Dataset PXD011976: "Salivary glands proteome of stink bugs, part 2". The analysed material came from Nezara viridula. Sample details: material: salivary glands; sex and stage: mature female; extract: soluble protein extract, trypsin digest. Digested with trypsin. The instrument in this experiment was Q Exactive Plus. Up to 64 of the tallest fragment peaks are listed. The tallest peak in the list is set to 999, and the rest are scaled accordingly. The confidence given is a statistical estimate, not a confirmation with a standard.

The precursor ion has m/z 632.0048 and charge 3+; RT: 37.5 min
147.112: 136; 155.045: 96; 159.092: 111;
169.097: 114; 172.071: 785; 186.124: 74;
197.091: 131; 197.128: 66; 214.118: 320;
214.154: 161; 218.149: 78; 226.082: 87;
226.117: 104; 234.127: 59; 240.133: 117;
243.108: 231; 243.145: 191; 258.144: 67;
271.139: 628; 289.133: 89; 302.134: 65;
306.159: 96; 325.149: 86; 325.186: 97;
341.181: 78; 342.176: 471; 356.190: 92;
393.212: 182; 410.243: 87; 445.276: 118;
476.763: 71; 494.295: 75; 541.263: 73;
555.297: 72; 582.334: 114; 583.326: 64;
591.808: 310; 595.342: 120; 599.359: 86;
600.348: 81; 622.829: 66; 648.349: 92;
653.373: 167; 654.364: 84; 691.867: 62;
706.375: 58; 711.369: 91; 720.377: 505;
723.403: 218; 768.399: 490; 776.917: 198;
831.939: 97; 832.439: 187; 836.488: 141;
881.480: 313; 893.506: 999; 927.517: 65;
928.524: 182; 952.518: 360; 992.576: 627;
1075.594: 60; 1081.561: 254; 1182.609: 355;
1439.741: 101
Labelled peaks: 147.11 = y1 +K | 218.15 = y2 +A | 445.28 = y4 +NL | 582.33 = y5 +H | 653.37 = y6 +A | 768.40 = y7 +D | 881.48 = y8 +I | 952.52 = y9 +A | 476.76 = y9++ | 1081.56 = y10 +E | 1182.61 = y11 +T | 591.81 = y11++ | 648.35 = y12++ +I | 691.87 = y13++ +S | 1439.74 = y14 +G | 720.38 = y14++ | 776.92 = y15++ +I | 214.12 = b2 +VN | 342.18 = b3 +Q | 711.37 = y14-H2O++ | 831.94 = y16-H2O++ | 832.44 = y16-NH3++ | 197.09 = b2-NH3 | 325.15 = b3-NH3 | 186.12 = a2 | 240.13 = internal-IGS-H2O | 243.11 = internal-NQ | 258.14 = internal-IGS | 302.13 = internal-TEA | 356.19 = internal-NQI
Putative peptide: VNQIGSITEAIDAHNLAK
Certainty: 0.99
Other possibilities: n/a
Molecular formula: C81H136N24O28
Precursor mass error: -1.6 ppm
Protein match: Enolase (NEZAVI_LOCUS12831, A0A9P0HMG5)
Organism: Nezara viridula
Probably co-isolated: GNVVGIQTSFLK, charge 2, m/z 631.86; its peaks: 172.07 = b2 | 271.14 = b3 | 494.30 = y4 | 595.34 = y5 | 723.40 = y6 | 836.49 = y7 | 893.51 = y8 | 992.58 = y9